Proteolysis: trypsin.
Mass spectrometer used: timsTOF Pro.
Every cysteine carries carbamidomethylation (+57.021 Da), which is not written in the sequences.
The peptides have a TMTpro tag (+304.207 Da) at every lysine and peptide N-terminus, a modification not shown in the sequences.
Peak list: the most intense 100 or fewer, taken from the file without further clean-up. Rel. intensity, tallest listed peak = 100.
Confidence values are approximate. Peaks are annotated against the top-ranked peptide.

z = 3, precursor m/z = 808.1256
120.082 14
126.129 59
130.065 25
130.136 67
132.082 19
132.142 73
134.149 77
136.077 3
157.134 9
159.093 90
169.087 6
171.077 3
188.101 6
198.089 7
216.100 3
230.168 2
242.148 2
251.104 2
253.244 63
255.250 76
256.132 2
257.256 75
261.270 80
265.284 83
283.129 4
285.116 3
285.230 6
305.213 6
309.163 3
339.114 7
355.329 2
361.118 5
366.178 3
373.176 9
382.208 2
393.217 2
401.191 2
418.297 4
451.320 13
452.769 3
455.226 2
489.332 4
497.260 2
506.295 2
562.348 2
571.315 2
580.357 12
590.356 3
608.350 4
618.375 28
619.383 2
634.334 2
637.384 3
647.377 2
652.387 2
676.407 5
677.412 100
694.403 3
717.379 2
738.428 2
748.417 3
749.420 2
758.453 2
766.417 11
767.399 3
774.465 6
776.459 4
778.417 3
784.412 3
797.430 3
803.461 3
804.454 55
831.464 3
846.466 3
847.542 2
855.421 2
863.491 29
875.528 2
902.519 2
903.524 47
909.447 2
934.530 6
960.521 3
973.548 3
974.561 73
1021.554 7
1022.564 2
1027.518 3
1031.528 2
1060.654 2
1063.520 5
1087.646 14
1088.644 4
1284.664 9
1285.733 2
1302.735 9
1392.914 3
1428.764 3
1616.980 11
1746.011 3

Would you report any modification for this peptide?
No modifications to list.

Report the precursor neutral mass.
Subtract 1.00728 from the m/z and multiply the result by 3: 2421.355 Da.

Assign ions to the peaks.
451.320 -> y1 | 580.357 -> y2 | 677.412 -> y3 | 863.491 -> y4 | 934.530 -> y5 | 1021.554 -> y6 | 418.297 -> b1 | 489.332 -> b2 | 618.375 -> b3 | 804.454 -> b4 | 903.524 -> b5 | 974.561 -> b6 | 1087.646 -> b7 | 1302.735 -> b9 | 562.348 -> y2-H2O | 846.466 -> y4-NH3 | 776.459 -> a4 | 875.528 -> a5 | 242.148 -> internal IQ | 159.093 -> W immonium | 305.213 -> cleaved tag | 126.129 -> tag reporter | 130.136 -> tag reporter | 132.142 -> tag reporter | 134.149 -> tag reporter | 619.383 -> b3 M+1 | 1022.564 -> y6 M+1 | 1088.644 -> b7 M+1

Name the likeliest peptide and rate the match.
LAEWVAIQSVSAWPEK
Estimated confidence: 0.99

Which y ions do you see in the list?
y1, y2, y3, y4, y5 and y6.

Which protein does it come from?
Cytosolic non-specific dipeptidase (Cndp2, G3I692), residues 22 to 37.

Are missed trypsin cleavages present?
No missed cleavages.